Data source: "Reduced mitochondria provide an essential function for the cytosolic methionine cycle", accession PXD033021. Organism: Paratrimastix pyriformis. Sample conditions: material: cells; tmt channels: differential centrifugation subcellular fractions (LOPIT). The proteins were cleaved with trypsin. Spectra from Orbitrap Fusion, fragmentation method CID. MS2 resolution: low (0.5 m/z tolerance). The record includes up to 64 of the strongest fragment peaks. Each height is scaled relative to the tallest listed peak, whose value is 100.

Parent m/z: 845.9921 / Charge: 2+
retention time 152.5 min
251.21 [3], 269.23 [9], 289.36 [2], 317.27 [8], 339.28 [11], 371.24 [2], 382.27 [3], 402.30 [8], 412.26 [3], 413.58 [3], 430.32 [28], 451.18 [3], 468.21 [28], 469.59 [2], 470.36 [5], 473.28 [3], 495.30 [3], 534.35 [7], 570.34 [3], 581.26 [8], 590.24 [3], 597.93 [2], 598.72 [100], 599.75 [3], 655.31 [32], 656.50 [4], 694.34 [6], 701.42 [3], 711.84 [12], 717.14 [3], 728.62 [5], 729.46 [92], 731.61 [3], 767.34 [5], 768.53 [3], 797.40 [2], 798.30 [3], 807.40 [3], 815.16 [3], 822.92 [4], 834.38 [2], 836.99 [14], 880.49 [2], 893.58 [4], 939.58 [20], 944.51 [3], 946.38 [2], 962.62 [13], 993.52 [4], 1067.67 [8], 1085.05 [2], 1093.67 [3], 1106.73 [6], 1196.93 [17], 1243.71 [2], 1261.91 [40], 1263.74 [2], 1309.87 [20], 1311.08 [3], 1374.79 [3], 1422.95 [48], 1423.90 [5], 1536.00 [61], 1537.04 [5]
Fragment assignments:
251.21 y2-H2O
269.23 y2
289.36 a1
317.27 b1
382.27 y3
402.30 a2
412.26 b2-H2O
430.32 b2
495.30 y4
701.42 a5
729.46 b5
836.99 prec-H2O++
939.58 b7
962.62 y8
1067.67 b8
1093.67 y9
1243.71 y11-H2O
1261.91 y11
1309.87 b10
1374.79 y12
1422.95 b11
1423.90 b11 iso1
1536.00 b12
1537.04 b12 iso1
Sequence: [TMT6plex]-SIPAMPLQELILH
Conf.: 0.99
PTMs: a TMT 6/10/11-plex tag on the N-terminus | Share of listed intensity explained: 56% | Species: Paratrimastix pyriformis | Measured neutral mass: 1689.970 Da | Peptide ends: one end was not made by the enzyme | Order not shown by the fragments: P3-A4, P6-L7